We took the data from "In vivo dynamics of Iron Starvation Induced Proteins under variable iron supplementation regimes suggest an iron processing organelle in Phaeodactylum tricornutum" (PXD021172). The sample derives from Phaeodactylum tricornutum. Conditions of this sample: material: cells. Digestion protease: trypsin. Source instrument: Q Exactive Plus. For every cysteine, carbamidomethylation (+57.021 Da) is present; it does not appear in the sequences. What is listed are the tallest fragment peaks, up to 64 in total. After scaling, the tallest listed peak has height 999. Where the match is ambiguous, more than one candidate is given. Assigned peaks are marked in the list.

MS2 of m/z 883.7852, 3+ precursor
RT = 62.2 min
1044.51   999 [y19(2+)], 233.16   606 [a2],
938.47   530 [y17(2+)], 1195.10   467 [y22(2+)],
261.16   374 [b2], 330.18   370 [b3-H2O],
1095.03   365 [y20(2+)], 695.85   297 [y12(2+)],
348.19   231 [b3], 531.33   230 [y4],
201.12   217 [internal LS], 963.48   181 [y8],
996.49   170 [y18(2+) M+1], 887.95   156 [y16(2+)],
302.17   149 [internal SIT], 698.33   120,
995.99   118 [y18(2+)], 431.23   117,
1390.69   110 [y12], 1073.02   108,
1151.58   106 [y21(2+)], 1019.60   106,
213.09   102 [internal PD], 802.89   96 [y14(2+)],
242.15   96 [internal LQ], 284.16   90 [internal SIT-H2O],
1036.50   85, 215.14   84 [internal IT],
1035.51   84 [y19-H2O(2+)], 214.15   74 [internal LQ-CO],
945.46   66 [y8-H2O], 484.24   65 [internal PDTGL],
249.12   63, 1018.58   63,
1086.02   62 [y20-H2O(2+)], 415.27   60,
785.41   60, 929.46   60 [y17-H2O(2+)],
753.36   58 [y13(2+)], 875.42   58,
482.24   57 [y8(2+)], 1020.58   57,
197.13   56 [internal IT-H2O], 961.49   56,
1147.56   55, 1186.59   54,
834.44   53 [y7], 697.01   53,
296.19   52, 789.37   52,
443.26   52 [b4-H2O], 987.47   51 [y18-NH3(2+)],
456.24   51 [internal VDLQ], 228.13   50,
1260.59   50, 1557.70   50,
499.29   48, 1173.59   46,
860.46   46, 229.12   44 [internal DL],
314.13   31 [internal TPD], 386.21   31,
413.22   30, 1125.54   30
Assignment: FLSITPDTGLVDLQADETSDTVRR (0.99)
PTMs: none | Theoretical neutral mass: 2648.3293 Da | Mass error: +1.7 ppm | Explained intensity: 81% | Backbone bonds with an ion: 13 of 23 | Source protein: Uncharacterized protein (PTTT1_LOCUS8978, A0A8J9TFS5) | Protein positions: 130-153 | Taxon: Phaeodactylum tricornutum | Residues the ladder does not order: F1-L2, G9-L10, L13-D16, T18-D20, T21-R24